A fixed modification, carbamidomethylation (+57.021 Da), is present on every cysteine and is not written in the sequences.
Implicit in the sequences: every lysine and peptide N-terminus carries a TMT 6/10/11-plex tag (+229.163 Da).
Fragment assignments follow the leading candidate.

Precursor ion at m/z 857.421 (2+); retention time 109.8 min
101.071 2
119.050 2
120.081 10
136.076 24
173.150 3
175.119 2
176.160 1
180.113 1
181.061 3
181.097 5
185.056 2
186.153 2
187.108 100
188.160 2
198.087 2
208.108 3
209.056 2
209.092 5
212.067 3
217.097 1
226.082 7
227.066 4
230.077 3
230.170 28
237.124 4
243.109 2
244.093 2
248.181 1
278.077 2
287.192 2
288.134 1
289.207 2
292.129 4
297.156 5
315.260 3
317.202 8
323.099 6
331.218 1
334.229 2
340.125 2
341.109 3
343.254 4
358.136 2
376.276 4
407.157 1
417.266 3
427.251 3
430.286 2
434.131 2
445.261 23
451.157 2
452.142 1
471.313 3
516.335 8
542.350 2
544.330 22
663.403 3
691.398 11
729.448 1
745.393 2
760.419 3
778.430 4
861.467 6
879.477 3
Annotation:
- 101.071: imm Q
- 120.081: imm F
- 136.076: imm Y
- 187.108: y2
- 230.077: int(DN)
- 230.170: intact tag
- 243.109: int(NQ)
- 244.093: int(QD)
- 289.207: a1
- 292.129: int(YQ)
- 297.156: y3-H2O
- 317.202: b1
- 358.136: int(QDN)
- 407.157: int(YQD)
- 417.266: a2
- 427.251: b2-H2O
- 445.261: b2
- 516.335: a3
- 544.330: b3
- 663.403: a4
- 691.398: b4
- 760.419: b5-H2O
- 778.430: b5
- 861.467: b6-H2O
- 879.477: b6
Possible peptides:
#1 SQVFSTYQDNQPA (secure)
PTMs: only the fixed ones
Chemical formula: C72[13C]4H113N18[15N]O26
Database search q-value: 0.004
Protein: Heat shock protein 70 (EMIHUDRAFT_442092, R1F8P6)
Residues: 444-456
Taxon: Emiliania huxleyi
Precursor neutral mass: 1712.827 Da
Specificity: one end was not made by the enzyme
Order not fixed by the main ion series: Y7-Q11, P12-A13

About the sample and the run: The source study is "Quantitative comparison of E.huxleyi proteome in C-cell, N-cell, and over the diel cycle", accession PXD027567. Organism(s): Emiliania huxleyi. Digestion enzyme: trypsin. Run on Q Exactive HF, fragmented with HCD.